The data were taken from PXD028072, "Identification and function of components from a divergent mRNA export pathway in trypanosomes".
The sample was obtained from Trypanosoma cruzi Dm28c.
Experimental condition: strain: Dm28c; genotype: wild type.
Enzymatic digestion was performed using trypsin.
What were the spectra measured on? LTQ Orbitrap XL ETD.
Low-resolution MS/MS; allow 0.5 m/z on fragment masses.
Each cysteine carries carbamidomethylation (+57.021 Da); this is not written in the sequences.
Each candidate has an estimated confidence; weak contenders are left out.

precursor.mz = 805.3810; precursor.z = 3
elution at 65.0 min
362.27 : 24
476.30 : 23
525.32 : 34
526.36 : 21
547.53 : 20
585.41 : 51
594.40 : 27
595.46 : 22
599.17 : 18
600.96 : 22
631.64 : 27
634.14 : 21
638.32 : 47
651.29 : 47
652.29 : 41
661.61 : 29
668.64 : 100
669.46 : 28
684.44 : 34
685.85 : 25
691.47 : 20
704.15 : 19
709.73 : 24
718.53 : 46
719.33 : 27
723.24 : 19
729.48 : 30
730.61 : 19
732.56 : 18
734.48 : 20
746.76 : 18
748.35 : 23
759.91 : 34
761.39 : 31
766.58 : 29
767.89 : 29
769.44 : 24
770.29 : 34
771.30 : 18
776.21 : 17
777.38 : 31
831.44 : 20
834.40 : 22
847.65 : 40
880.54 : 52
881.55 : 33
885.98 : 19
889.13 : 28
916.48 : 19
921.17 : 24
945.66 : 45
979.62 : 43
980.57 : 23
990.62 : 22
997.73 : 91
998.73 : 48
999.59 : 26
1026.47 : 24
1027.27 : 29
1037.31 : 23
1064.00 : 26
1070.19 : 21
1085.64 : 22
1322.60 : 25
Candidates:
1. YNNENIVCAEDIVNQIYTGGK	0.99
Mods: only the fixed ones; Calculated mass: 2413.1220 Da; Error: -0.3 ppm; Explained intensity: 35%; Backbone bonds with an ion: 10 of 20; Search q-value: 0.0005; From protein: 60S ribosomal protein L7 (TCDM_01378, V5DR72); Residues: 173-193; Order not shown by the fragments: Y1-I6, C8-A9, E10-D11, T18-K21
Explained peaks: 362.27 y4, 525.32 y5, 638.32 y6, 766.58 y7, 880.54 y8, 979.62 y9, 668.64 y12++, 834.40 y15++, 748.35 b6, 847.65 b7, 1322.60 b11, 718.53 b12++, 767.89 b13++, 889.13 b15++, 945.66 b16++, 1027.27 b17++, 881.55 y8 isotope, 980.57 y9 isotope